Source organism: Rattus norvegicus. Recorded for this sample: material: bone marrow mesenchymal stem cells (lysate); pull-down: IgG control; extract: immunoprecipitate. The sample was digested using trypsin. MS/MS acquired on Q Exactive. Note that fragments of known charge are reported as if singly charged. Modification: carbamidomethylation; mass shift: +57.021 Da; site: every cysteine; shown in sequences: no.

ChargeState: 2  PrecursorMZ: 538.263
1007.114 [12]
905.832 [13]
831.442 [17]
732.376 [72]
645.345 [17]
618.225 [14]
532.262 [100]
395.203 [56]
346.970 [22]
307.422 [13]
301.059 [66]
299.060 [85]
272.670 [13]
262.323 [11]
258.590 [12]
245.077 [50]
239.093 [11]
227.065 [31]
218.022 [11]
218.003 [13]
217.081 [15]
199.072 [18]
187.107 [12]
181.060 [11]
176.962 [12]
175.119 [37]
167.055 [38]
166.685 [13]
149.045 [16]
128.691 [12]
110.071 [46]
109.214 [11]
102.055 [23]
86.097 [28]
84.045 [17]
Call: EDVSLHGYR
P(correct): 0.99
Mods: none
Monoisotopic mass: 1074.5094 Da
Share of listed intensity explained: 55%
Bonds covered: 6 of 8
Species: Rattus norvegicus
Observed mass: 1074.511 Da
Order not fixed by the main ion series: E1-D2, G7-Y8
Peak assignments: 84.05 imm E-H2O, 86.10 imm L/I, 102.06 a1+, 110.07 imm H, 175.12 y1+, 187.11 VS internal, 217.08 a2+, 227.07 b2-H2O+, 245.08 b2+, 395.20 y3+, 532.26 y4+, 645.35 y5+, 732.38 y6+, 831.44 y7+